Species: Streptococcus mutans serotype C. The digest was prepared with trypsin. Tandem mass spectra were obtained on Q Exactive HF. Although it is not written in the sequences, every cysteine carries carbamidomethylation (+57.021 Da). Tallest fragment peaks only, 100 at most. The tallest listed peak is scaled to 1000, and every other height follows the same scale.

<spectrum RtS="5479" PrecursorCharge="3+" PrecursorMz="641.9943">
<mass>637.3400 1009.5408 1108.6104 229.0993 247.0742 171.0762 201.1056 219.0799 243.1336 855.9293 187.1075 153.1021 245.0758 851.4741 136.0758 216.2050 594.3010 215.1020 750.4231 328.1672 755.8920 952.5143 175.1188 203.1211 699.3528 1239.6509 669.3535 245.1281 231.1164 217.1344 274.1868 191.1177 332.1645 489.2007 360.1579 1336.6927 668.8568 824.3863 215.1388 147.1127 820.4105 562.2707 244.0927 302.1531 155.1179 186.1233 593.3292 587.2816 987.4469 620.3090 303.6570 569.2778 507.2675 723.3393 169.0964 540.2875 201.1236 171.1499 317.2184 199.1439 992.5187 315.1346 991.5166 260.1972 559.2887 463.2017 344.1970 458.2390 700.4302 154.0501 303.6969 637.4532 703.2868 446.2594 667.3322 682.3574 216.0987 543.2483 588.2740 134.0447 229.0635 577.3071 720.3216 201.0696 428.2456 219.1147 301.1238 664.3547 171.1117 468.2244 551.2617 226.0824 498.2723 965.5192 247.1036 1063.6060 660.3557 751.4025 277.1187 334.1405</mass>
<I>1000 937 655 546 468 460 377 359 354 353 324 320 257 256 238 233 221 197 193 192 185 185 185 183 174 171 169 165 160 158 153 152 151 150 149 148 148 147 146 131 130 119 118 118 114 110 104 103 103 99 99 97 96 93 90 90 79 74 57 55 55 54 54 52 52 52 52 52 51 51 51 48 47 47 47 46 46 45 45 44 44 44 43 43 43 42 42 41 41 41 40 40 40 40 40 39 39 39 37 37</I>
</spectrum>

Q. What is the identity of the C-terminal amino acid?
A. Arginine (R).

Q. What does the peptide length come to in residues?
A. Length: 17 residues.

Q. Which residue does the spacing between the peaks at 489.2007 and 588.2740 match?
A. A gap of 99.0733 fits valine (V), residue mass 99.0684.

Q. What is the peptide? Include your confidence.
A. N(deam)MIEVPMVGTTIPHEVR
Estimated probability: 98%

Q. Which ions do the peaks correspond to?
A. 175.1188 -> y1 | 219.0799 -> a2 | 229.0635 -> b2-H2O | 247.0742 -> b2 | 274.1868 -> y2 | 328.1672 -> internal-VPM | 332.1645 -> a3 | 360.1579 -> b3 | 489.2007 -> b4 | 540.2875 -> y4 | 587.2816 -> internal-PMVGTT | 588.2740 -> b5 | 620.3090 -> y5-NH3 | 637.3400 -> y5 | 668.8568 -> y12++ | 669.3535 -> y12++ isotope | 750.4231 -> y6 | 851.4741 -> y7 | 952.5143 -> y8 | 992.5187 -> y9-NH3 | 1009.5408 -> y9 | 1108.6104 -> y10 | 1239.6509 -> y11 | 1336.6927 -> y12

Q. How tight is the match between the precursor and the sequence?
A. Calculated m/z: 641.9937; error: +0.9 ppm.

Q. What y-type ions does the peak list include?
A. y1, y2, y4, y5, y6, y7, y8, y9, y10, y11 and y12.